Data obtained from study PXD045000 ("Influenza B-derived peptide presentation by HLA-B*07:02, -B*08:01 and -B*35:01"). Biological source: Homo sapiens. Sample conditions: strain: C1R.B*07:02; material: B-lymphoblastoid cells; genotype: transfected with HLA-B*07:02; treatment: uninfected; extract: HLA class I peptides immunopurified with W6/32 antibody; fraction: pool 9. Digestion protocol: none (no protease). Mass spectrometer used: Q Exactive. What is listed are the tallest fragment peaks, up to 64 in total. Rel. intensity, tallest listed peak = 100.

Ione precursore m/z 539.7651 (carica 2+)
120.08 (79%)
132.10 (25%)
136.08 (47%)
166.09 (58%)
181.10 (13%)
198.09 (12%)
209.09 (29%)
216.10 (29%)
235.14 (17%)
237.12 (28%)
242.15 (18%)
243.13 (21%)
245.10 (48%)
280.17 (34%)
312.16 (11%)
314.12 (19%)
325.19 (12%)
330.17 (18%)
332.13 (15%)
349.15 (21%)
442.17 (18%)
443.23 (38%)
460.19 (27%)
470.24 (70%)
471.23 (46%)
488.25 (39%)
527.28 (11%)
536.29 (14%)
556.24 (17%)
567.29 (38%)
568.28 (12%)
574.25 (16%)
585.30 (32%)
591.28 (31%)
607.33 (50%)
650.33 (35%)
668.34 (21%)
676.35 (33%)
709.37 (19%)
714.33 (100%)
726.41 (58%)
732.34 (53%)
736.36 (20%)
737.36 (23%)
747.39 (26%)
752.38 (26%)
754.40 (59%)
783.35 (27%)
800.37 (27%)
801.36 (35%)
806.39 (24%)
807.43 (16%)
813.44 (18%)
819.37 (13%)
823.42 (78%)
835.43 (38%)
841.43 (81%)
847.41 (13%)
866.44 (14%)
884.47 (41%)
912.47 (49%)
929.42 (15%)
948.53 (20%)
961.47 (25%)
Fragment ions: 714.33 is b6-H2O+, 470.24 is b4-H2O+, 732.34 is b6+, 136.08 is imm(Y), 471.23 is b4-NH3+, 488.25 is b4+, 567.29 is b5-H2O+, 801.36 is b7-H2O+, 585.30 is b5+, 591.28 is y5+, 209.09 is b2-NH3+, 460.19 is PM(+15.99)SQ internal, 132.10 is y1+, 243.13 is y2-NH3+, 668.34 is b6-CH4SO+, 314.12 is PM(+15.99)S-H2O internal, 242.15 is y2-H2O+, 330.17 is y3-NH3+, 574.25 is y5-NH3+, 929.42 is b8-H2O+, 332.13 is PM(+15.99)S internal, 819.37 is b7+, 568.28 is b5-NH3+, 325.19 is b3+, 527.28 is y5-CH4SO+
Candidates, best first: {"QPVYPM(+15.99)SQL": 0.99}
Chemical formula: C48H75N11O15S
Error: -0.8 ppm
Matched intensity: 38%
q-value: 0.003
Protein's organism: Homo sapiens